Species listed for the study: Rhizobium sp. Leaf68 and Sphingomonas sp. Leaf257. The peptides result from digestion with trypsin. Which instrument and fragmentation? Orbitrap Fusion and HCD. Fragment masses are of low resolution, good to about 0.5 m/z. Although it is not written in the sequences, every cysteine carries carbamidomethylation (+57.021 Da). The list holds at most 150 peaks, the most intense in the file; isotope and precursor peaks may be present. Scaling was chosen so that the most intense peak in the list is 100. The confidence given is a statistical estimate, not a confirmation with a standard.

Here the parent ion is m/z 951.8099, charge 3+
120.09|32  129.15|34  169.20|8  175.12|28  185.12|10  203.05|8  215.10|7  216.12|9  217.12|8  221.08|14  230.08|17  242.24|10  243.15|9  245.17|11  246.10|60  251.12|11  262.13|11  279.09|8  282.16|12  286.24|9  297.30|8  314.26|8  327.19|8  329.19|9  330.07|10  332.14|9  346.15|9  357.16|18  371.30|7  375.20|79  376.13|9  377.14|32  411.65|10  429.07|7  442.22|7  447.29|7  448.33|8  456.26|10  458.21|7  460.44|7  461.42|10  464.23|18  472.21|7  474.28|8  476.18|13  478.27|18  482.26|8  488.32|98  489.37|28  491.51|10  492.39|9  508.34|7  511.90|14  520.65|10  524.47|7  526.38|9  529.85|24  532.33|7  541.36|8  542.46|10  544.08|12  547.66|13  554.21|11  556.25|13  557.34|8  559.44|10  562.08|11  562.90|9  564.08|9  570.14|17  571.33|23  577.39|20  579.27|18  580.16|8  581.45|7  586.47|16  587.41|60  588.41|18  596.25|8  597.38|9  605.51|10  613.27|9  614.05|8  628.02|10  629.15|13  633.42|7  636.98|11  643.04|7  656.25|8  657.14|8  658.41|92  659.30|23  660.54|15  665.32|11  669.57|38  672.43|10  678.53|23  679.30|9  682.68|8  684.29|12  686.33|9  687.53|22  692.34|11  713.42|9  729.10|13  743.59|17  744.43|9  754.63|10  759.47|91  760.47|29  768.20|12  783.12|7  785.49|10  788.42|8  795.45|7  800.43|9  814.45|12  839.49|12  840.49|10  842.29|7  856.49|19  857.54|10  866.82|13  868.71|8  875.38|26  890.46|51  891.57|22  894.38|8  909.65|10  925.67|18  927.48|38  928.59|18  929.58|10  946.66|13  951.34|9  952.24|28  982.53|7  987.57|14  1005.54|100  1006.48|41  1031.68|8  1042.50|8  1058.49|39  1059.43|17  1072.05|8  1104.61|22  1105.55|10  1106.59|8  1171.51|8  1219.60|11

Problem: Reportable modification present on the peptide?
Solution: No, there is none to report.

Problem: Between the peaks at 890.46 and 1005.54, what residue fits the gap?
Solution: The gap amounts to 115.08; the matching residue is aspartate (D) at residue mass 115.03.

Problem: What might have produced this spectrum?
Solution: LKEAQNTAAMLTTFNDVDMTAVIEAR
Confidence: confident, 99%

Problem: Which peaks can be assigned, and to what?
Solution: 120.09 -> immonium F, 175.12 -> y1+, 242.24 -> b2+, 246.10 -> y2+, 357.16 -> y3-H2O+, 371.30 -> b3+, 375.20 -> y3+, 376.13 -> y3+ 13C, 442.22 -> b4+, 464.23 -> b9++, 488.32 -> y4+, 489.37 -> y4+ 13C, 529.85 -> b10++, 586.47 -> b11++, 587.41 -> y5+, 588.41 -> y5+ 13C, 636.98 -> b12++, 658.41 -> y6+, 659.30 -> y6+ 13C, 684.29 -> b6+, 687.53 -> b13++, 759.47 -> y7+, 760.47 -> y7+ 13C, 785.49 -> b7+, 856.49 -> b8+, 857.54 -> b8+ 13C, 875.38 -> b16++, 890.46 -> y8+, 891.57 -> y8+ 13C, 927.48 -> b9+, 928.59 -> b9+ 13C, 982.53 -> b18++, 1005.54 -> y9+, 1006.48 -> y9+ 13C, 1058.49 -> b10+, 1059.43 -> b10+ 13C, 1104.61 -> y10+, 1105.55 -> y10+ 13C, 1171.51 -> b11+, 1219.60 -> y11+